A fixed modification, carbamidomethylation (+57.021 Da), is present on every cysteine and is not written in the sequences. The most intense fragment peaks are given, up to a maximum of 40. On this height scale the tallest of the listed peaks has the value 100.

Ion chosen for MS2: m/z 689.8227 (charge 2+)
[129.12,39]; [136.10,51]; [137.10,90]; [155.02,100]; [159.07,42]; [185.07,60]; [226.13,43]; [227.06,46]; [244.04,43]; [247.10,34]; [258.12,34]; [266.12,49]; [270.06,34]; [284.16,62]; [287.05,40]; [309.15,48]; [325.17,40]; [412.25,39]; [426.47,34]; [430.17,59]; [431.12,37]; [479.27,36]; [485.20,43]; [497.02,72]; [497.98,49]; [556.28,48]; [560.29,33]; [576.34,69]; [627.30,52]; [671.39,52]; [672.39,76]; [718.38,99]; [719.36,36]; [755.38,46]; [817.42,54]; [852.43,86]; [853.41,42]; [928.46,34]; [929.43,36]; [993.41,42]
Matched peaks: 136.10 (imm Y); 137.10 (y1-H2O); 155.02 (b2-NH3 or y1); 270.06 (b3-NH3); 284.16 (y2); 287.05 (b3); 560.29 (y4); 718.38 (y6); 719.36 (y6 iso1); 817.42 (y7)
Proposed sequence: GNDM[Oxidation]QVGTYIEK[Label:13C(6)15N(2)]
Conf.: 99%
Elemental formula: C51[13C]6H91N13[15N]2O22S; Calculated monoisotopic mass: 1377.6326 Da; Share of listed intensity explained: 30%; Bond coverage: 5 of 11; Protein: NADH-ubiquinone oxidoreductase 75 kDa subunit, mitochondrial (NDUFS1, P28331); Position in protein: 201-212; Species: Homo sapiens; Order taken from the database: G1-D3, M4-Q5, G7-T8, Y9-I10, E11-K12

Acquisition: Sample species: Homo sapiens. The measurements were made on Orbitrap Fusion. MS2 resolution: low (0.5 m/z tolerance).